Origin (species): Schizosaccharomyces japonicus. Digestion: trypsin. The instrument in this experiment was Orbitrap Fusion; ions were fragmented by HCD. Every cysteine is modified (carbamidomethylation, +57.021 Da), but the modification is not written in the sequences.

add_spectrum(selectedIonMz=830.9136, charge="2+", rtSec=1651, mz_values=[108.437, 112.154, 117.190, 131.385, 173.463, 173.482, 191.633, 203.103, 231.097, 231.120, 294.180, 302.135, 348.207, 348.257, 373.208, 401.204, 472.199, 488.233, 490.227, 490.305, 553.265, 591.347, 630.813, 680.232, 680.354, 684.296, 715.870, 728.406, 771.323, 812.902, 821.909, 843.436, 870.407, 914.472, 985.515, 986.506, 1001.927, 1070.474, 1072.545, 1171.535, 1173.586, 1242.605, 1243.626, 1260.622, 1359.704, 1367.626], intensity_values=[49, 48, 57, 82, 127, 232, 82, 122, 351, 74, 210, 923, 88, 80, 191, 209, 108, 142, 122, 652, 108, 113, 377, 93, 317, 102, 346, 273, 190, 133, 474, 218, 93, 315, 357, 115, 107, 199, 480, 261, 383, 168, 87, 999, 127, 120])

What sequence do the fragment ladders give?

Precursor at m/z 830.9136 and 2+, hence neutral mass 1659.813 Da.

Reading from the C-terminal end, the y series starts at water plus a proton (19.018):
y2 294.180: +275.162 = a gap that could be F + K
y4 490.305: +196.125 = a gap that could be P + V
y5 591.347: +101.042 = T
y6 728.406: +137.059 = H
y7 843.436: +115.030 = D
y8 914.472: +71.036 = A
y9 985.515: +71.043 = A
y10 1072.545: +87.030 = S
y11 1173.586: +101.041 = T
y12 1260.622: +87.036 = S
y13 1359.704: +99.082 = V
What remains between the final y ion and the whole peptide (MH+)? 301.12 = a gap that could be D + W

The b ions, taken from the N-terminus, build up from a proton (1.007):
b2 231.097: +230.090 = a gap that could be E + T, or M + V
b3 302.135: +71.038 = A
b4 401.204: +99.069 = V
b5 488.233: +87.029 = S
b? 1070.474: +582.241 = a gap that this step does not resolve
b? 1171.535: +101.061 = T

These singly charged ions give only part of the sequence: {230.090}AVSTSAADHT{196.125}{275.162}.

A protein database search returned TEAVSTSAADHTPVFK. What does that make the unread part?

- TE: calculated 230.090, observed 230.090
- PV: calculated 196.121, observed 196.125
- FK: calculated 275.163, observed 275.162
Peptide mass: 1659.810 Da (calculated).

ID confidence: confident
Identified fragments: 203.103: a(2)+, 231.097: b(2)+, 294.180: y(2)+, 302.135: b(3)+, 373.208: a(4)+, 401.204: b(4)+, 488.233: b(5)+, 490.305: y(4)+, 591.347: y(5)+, 630.813: y(12)++, 680.354: y(13)++, 715.870: y(14)++, 728.406: y(6)+, 821.909: prec-H2O++, 843.436: y(7)+, 914.472: y(8)+, 985.515: y(9)+, 1070.474: b(11)+, 1072.545: y(10)+, 1171.535: b(12)+, 1173.586: y(11)+, 1242.605: y(12)-H2O+, 1260.622: y(12)+, 1359.704: y(13)+, 1367.626: b(14)+